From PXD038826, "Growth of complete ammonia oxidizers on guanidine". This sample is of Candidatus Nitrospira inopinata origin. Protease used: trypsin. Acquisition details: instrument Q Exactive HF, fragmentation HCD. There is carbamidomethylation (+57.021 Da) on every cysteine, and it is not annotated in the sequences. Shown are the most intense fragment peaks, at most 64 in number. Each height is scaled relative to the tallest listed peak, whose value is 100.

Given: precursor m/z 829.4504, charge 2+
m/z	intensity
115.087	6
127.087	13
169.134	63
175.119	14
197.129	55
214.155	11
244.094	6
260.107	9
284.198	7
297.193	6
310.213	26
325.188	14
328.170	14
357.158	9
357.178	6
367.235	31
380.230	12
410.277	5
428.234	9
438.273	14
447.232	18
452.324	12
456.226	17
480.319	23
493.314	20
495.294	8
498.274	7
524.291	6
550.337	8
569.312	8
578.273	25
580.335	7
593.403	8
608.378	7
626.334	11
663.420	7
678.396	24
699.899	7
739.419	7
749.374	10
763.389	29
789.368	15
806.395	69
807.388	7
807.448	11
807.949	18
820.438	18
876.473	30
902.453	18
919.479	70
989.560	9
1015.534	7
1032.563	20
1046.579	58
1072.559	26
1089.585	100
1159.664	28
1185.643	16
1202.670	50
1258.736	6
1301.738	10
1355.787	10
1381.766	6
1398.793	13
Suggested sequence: AGMPVLGIIGK(+43.01)MGNTR (confidence 90%)
Mass error: +3.5 ppm
Cleavages seen: 11 of 15
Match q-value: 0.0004
Protein match: Nitrite oxidoreductase, alpha subunit (nxrA, A0A0S4KRS1)
Taxon: Candidatus Nitrospira
Measured neutral mass: 1656.886 Da
Annotation: 169.134 [int. PV-CO], 175.119 [y1], 197.129 [int. PV], 260.107 [b3], 284.198 [int. LGI], 310.213 [int. PVL], 328.170 [int. MPV], 357.158 [b4], 367.235 [int. PVLG], 428.234 [a5], 447.232 [y4], 456.226 [b5], 480.319 [int. PVLGI], 569.312 [b6], 578.273 [y5], 593.403 [int. PVLGII], 626.334 [b7], 699.899 [y13(2+)], 739.419 [b8], 749.374 [y6], 789.368 [y7-NH3], 806.395 [y7], 820.438 [prec-H2O(2+)], 902.453 [y8-NH3], 919.479 [y8], 1015.534 [y9-NH3], 1032.563 [y9], 1072.559 [y10-NH3], 1089.585 [y10], 1185.643 [y11-NH3], 1202.670 [y11], 1301.738 [y12], 1381.766 [y13-NH3], 1398.793 [y13]